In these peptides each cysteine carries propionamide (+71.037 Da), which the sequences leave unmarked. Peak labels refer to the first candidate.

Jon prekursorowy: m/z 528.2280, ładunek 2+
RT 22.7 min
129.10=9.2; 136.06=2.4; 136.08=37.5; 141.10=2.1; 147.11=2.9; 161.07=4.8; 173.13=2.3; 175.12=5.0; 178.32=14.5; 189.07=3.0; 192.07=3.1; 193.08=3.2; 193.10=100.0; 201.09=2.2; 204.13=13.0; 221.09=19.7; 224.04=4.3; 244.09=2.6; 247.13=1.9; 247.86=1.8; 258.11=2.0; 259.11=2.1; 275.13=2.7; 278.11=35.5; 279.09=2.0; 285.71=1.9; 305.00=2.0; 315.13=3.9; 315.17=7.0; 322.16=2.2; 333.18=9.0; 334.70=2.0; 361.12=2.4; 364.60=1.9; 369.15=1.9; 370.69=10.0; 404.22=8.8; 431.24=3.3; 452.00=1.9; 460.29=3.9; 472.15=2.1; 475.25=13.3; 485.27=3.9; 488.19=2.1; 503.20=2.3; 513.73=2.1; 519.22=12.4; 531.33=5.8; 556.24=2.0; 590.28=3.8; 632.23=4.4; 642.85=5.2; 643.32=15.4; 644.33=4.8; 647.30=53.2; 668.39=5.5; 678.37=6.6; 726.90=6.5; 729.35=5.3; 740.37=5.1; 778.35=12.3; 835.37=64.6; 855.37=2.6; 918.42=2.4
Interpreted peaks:
- 147.11: y1 +K
- 204.13: y2 +G
- 333.18: y3 +E
- 404.22: y4 +A
- 475.25: y5 +A
- 590.28: y6 +D
- 647.30: y7 +G
- 778.35: y8 +M
- 835.37: y9 +G
- 221.09: b2 +GY
- 278.11: b3 +G
- 129.10: y1-H2O
- 315.17: y3-H2O
- 193.10: a2
- 519.22: parent-H2O++
- 161.07: internal GM-CO
- 189.07: internal GM
- 201.09: internal AE
- 244.09: internal GDA
- 315.13: internal GDAA
- 361.12: internal GMGD
- 136.08: imm Y
First choice: GYGMGDAAEGK, probability 99%
Modified residues: none
Precursor neutral mass: 1054.441 Da
Order not fixed by the main ion series: G1-Y2

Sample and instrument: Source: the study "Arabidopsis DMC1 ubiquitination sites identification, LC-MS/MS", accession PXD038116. Sample conditions: organism: Arabidopsis thaliana; material: recombinant DMC1 protein purified from Escherichia coli; treatment: in vitro ubiquitination assay. The protein sample was treated with trypsin for digestion. The mass spectrometer used for acquisition was Orbitrap Fusion Lumos.